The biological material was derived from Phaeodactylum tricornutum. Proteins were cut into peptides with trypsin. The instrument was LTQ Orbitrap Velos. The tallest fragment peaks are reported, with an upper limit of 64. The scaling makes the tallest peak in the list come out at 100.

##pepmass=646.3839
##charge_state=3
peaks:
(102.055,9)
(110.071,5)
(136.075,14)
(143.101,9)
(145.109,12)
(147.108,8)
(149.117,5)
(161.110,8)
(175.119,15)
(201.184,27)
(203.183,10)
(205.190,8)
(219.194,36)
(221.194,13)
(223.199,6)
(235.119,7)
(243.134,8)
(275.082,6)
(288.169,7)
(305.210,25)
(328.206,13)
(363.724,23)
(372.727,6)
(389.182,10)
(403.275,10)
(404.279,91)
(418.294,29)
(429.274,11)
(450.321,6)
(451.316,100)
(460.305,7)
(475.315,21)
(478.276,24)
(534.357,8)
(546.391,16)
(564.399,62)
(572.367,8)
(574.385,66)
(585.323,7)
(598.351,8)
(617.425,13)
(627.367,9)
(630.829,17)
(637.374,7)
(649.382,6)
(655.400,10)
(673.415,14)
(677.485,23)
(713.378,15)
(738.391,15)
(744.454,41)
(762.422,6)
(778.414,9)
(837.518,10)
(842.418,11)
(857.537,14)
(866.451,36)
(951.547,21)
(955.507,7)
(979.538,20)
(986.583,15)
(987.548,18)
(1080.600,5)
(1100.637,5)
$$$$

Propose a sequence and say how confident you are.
{"(itraq8)-VPATALENC(cam)LIK(itraq8)": "firm"}

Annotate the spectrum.
- immonium E, 102.055
- cleaved tag, 305.210
- b1, 404.279
- y1, 451.316
- y2-H2O, 546.391
- y2, 564.399
- b3, 572.367
- b4-H2O, 655.400
- b4, 673.415
- y3, 677.485
- b5, 744.454
- y4, 837.518
- b6, 857.537
- y5, 951.547
- b7, 986.583
- y6, 1080.600
- b8, 1100.637